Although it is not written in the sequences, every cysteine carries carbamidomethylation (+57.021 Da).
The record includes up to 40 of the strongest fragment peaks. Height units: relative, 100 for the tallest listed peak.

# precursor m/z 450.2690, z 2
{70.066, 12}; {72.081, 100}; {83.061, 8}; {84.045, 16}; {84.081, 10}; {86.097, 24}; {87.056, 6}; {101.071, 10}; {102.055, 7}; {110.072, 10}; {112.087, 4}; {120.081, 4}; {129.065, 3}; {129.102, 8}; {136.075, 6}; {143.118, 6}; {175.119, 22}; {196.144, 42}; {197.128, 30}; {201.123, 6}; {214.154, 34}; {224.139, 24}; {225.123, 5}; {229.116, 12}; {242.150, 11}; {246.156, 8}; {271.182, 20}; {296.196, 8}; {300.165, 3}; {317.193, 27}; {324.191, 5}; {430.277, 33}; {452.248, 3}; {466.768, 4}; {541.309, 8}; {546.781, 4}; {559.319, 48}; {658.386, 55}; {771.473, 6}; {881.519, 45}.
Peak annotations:
m/z 175.119: y1 +R
m/z 246.156: y2 +A
m/z 317.193: y3 +A
m/z 430.277: y4 +I
m/z 559.319: y5 +E
m/z 658.386: y6 +V
m/z 771.473: y7 +L
m/z 242.150: b2 +QL
m/z 300.165: y3-NH3
m/z 541.309: y5-H2O
m/z 224.139: b2-H2O
m/z 225.123: b2-NH3
m/z 324.191: b3-NH3
m/z 452.248: b4-H2O
m/z 101.071: a1
m/z 214.154: a2
m/z 201.123: int(VE-CO)
m/z 229.116: int(VE)
m/z 72.081: imm(V)
m/z 84.045: imm(E-H2O)
m/z 86.097: imm(L/I)
m/z 102.055: imm(E)
m/z 112.087: imm(R-NH3)
Hits: {"QLVEIAAR": "99%"}
Modified residues: none
Theoretical neutral mass: 898.5236 Da
Mass error: -0.2 ppm
Backbone bonds with an ion: 7 of 7
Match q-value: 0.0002
Organism: Homo sapiens
Order not shown by the fragments: none

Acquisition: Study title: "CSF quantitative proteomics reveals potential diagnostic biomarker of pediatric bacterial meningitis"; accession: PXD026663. Taxon: Homo sapiens. Conditions of this sample: material: cerebrospinal fluid. Proteins were cut into peptides with trypsin. MS/MS acquired on Q Exactive. These are deconvoluted peaks, so an ion of higher charge, the precursor included, can appear at its 1+ m/z.